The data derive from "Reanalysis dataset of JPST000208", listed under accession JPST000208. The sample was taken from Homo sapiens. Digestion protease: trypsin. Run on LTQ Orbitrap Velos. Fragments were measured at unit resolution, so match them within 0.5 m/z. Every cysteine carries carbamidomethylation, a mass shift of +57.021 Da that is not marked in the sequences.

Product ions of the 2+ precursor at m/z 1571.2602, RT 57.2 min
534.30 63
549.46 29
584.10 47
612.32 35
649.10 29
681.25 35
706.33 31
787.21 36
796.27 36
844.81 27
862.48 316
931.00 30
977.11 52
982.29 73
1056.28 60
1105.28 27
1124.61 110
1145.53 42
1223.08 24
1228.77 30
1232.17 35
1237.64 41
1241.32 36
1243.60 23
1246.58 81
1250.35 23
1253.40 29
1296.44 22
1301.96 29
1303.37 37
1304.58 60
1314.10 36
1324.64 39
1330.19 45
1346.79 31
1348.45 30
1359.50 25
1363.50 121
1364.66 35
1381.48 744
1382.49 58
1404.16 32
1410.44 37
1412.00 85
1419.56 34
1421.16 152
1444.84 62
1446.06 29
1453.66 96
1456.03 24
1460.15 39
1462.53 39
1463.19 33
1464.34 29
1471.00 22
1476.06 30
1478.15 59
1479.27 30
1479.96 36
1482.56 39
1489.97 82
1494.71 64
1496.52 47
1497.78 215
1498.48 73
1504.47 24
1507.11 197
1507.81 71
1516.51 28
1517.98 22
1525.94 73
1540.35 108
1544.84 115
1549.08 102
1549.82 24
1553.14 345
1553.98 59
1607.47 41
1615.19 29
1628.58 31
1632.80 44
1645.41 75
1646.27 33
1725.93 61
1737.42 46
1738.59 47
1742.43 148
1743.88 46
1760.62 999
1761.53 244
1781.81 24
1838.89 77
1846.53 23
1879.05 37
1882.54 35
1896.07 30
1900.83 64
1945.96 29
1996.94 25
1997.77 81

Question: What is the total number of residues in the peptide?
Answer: 28 residues.

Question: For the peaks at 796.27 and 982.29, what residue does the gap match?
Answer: With a residue mass of 186.08, tryptophan (W) matches the gap of 186.02.

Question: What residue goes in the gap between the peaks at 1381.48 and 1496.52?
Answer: The peaks are 115.04 apart, matching aspartate (D) with residue mass 115.03.

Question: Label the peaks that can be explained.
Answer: 534.30 is y5 | 862.48 is y8 | 1124.61 is y10 | 1324.64 is y12 | 1381.48 is y13 | 1496.52 is y14 | 1838.89 is y17 | 1996.94 is y19 | 1421.16 is y25++ | 1507.11 is y27++ | 796.27 is b7 | 982.29 is b8 | 1145.53 is b9 | 1246.58 is b10 | 1303.37 is b11 | 1760.62 is b15 | 1363.50 is y13-H2O | 1412.00 is y25-H2O++ | 1628.58 is b14-NH3 | 1900.83 is b17-H2O | 1453.66 is b26-H2O++ | 1382.49 is y13 isotope | 1761.53 is b15 isotope

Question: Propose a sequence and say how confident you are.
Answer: KGDVVHCWYTGTLQDGTVFDTNIQTSAK
Chance of being right: 0.99
Not ruled out: n/a